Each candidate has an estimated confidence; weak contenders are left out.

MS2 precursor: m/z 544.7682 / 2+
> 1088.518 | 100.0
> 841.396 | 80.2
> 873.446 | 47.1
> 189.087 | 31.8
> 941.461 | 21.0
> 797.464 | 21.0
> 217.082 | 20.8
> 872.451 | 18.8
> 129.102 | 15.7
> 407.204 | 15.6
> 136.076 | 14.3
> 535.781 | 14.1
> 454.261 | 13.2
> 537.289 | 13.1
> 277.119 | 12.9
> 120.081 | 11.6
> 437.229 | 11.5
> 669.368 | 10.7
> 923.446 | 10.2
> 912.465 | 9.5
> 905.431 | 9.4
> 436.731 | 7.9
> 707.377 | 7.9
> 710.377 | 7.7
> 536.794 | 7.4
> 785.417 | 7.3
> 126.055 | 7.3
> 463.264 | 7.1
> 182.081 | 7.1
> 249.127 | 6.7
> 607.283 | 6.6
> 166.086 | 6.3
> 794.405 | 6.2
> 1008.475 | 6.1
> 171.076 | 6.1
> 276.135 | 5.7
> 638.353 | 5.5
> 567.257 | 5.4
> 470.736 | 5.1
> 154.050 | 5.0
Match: SESFKSKEF
P(correct): 0.99
Also possible: none
Calculated mass: 1087.5186 Da
Precursor mass error: +3.0 ppm
Intensity explained: 24%
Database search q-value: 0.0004
Species: Homo sapiens
Order not shown by the fragments: S1-E2, K5-K7
Annotated peaks: 166.086 [y1] | 638.353 [y5] | 785.417 [y6] | 872.451 [y7] | 436.731 [y7^2] | 217.082 [b2] | 794.405 [b7] | 923.446 [b8] | 277.119 [y2-H2O] | 905.431 [b8-H2O] | 189.087 [a2] | 120.081 [imm. F]
Probable co-eluting peptide: SEYARPHVM/2 at m/z 545.26, with 249.127 [y2] | 607.283 [b5] | 710.377 [y6] | 841.396 [b7] | 873.446 [y7]

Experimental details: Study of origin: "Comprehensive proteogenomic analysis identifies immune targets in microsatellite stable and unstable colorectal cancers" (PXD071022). The sample material stems from Homo sapiens. Conditions of this sample: material: primary tumor tissue (colon); clinical group: colorectal signet ring cell carcinoma; extract: HLA class I peptides (W6/32 immunoprecipitation). Take into account that no protease digestion was applied to these peptides. Data acquired on Orbitrap Ascend.